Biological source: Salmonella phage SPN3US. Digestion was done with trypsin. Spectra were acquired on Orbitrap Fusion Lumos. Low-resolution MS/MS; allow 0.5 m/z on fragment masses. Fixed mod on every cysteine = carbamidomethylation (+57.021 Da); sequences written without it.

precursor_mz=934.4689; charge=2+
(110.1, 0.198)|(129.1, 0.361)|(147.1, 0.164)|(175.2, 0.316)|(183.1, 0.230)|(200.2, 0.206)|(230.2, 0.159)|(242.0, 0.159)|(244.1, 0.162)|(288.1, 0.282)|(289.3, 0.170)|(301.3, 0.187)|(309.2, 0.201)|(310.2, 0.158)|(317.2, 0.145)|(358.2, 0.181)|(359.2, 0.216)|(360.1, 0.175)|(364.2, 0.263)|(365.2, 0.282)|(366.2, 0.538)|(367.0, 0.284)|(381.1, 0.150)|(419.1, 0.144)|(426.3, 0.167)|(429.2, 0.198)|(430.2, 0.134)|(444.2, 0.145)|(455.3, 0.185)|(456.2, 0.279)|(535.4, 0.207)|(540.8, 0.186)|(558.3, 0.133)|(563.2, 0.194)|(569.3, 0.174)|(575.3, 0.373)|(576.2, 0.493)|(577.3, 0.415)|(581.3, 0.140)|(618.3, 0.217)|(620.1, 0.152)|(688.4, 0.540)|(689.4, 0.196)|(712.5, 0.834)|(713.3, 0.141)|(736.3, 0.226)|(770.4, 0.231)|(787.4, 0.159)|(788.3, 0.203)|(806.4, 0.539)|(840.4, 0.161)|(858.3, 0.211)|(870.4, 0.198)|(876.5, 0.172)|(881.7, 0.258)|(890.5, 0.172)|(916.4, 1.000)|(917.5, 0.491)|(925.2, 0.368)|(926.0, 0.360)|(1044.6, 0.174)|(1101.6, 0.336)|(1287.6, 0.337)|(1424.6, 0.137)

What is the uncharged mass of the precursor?
1866.923 Da = 2 × (m/z − 1.00728).

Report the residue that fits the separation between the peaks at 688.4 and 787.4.
The interval measures 99.0 and matches valine (V), residue mass 99.1.

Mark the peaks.
ion	m/z
y1 +R	175.2
y7	688.4
y8 +V	787.4
y11 +GSL	1044.6
y12 +G	1101.6
y14 +GE	1287.6
y15 +H	1424.6
b4	444.2
b5 +H	581.3
y4-18	455.3
y4-17	456.2
b2-18	183.1
b4-18	426.3
b5-18	563.2
b8-18	806.4
a3	301.3
y8-17 or y16^2	770.4
parent-18^2	925.2
immonium H	110.1
y7 13C	689.4

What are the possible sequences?
EAKDHGEGGSLVGSALQGR
Confidence: near certain, 99%
Lower-ranked matches: n/a

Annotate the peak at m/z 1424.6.
The identity of the m/z 1424.6 peak is y15: the last 15 residues (HGEGGSLVGSALQGR), charge 1+.

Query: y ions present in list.
y1, y7, y8, y11, y12, y14 and y15.

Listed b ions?
b4 and b5.